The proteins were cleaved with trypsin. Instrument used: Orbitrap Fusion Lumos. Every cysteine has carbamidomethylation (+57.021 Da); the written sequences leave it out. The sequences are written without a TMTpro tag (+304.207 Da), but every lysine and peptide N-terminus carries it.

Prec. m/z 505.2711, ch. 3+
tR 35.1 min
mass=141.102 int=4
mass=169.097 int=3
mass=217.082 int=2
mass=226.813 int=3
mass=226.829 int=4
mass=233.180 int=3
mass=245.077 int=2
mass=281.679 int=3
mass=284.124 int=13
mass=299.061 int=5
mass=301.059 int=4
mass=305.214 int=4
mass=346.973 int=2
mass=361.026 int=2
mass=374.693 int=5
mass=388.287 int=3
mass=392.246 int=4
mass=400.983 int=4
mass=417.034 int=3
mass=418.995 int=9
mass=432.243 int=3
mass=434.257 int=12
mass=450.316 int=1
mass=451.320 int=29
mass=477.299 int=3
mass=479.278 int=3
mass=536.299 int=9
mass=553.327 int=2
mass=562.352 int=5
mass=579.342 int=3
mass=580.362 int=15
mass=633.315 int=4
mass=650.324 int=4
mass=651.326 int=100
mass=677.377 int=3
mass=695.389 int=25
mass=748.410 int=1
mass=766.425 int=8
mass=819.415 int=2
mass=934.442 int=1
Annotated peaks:
451.320  y1
580.362  y2
695.389  y3
766.425  y4
432.243  y5²⁺
392.246  b1
479.278  b2
536.299  b3
651.326  b4
819.415  b6
934.442  b7
562.352  y2-H2O
677.377  y3-H2O
748.410  y4-H2O
633.315  b4-H2O
141.102  int(PA-CO)
169.097  int(PA)
217.082  int(DQ(deam)-CO)
245.077  int(DQ(deam))
284.124  int(DPA)
305.214  tag ion
Suggested sequence: SSGDPADQ(deam)K, 99%
Elemental formula: C51[13C]14H106N12[15N]4O24
Precursor error: -0.1 ppm
Bonds covered: 8 of 8
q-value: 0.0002
Observed mass: 1512.791 Da